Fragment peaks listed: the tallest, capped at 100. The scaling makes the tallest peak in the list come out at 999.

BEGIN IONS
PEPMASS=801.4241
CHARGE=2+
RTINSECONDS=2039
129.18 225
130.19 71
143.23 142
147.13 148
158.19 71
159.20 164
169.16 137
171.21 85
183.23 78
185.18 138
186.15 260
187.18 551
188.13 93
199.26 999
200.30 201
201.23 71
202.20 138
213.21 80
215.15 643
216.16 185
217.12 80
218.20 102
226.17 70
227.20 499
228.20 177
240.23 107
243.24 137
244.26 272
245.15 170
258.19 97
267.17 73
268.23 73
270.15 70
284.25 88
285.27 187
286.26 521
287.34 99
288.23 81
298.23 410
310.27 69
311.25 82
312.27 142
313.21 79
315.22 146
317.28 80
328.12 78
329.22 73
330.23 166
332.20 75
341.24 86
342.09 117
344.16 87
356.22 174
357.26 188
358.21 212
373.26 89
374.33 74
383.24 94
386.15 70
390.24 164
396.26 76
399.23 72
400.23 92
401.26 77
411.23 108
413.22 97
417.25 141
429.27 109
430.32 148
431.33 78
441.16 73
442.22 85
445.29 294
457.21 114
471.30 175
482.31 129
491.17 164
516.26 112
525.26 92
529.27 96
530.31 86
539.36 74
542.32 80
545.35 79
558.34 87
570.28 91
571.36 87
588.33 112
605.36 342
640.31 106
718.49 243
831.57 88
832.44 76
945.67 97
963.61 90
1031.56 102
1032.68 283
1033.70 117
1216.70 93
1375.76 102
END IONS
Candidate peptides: {"IIEDVSNLINTNEK": 0.99}
Formula: C68H116N18O26; Calculated mass: 1600.8308 Da; Share of listed intensity explained: 29%; Species: Apis mellifera; Measured neutral mass: 1600.834 Da; Order taken from the database: N12-E13
Peak annotations:
mz,ion
147.13,y1
390.24,y3
491.17,y4
605.36,y5
718.49,y6
831.57,y7
945.67,y8
1032.68,y9
1375.76,y12
227.20,b2
356.22,b3
471.30,b4
570.28,b5
129.18,y1-H2O
258.19,y2-H2O
373.26,y3-NH3
588.33,y5-NH3
199.26,a2
328.12,a3
542.32,a5
1033.70,y9 isotope

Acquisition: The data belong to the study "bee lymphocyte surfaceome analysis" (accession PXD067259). The sample material stems from Apis mellifera. Sample conditions: material: hemocytes; extract: cell-surface tryptic shaving peptides. The sample was digested using trypsin. Measured on Orbitrap Exploris 240 (HCD). Low-resolution MS/MS; allow 0.5 m/z on fragment masses.